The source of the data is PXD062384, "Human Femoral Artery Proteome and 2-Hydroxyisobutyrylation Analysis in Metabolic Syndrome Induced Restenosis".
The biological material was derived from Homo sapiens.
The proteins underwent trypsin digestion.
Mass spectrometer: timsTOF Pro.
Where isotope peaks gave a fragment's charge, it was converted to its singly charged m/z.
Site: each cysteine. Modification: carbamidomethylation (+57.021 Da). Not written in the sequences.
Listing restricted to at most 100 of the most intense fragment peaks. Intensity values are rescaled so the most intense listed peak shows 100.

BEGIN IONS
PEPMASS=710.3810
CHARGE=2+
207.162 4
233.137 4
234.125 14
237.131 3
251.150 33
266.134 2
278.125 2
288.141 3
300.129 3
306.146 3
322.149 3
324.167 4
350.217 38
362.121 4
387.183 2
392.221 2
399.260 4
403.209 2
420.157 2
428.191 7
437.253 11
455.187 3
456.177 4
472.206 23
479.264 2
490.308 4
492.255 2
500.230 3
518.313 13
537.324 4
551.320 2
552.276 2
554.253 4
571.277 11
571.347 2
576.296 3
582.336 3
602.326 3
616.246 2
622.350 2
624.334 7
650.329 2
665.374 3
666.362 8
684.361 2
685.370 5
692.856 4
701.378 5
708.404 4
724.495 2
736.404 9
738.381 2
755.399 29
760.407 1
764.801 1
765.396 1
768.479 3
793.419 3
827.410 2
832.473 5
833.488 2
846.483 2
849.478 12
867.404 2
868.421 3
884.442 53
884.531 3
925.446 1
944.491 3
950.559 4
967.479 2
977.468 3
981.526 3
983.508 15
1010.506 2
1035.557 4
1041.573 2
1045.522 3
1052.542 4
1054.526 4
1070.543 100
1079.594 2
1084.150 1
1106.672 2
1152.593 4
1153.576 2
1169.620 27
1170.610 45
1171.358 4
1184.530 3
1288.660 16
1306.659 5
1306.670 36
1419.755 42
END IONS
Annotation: 472.206 y3 +CHR, 571.277 y4 +V, 684.361 y5 +L, 755.399 y6 +A, 884.442 y7 +E, 983.508 y8 +V, 492.255 y8++, 1070.543 y9 +S, 1169.620 y10 +V, 1306.670 y11 +H, 251.150 b2 +LH, 350.217 b3 +V, 437.253 b4 +S, 665.374 b6 +VE, 736.404 b7 +A, 849.478 b8 +L, 455.187 y3-NH3, 554.253 y4-NH3, 738.381 y6-NH3, 867.404 y7-NH3, 1052.542 y9-H2O, 1152.593 y10-NH3, 576.296 y10-H2O++, 1288.660 y11-H2O, 233.137 b2-H2O, 518.313 b5-H2O, 708.404 a7, 701.378 precursor-H2O++, 1419.755 precursor, 324.167 int HVS
Call: LHVSVEALVCHR - high
Share of listed intensity explained: 68%; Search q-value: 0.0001; Taxon: Homo sapiens; Measured neutral mass: 1418.747 Da; Order not fixed by the main ion series: C10-R12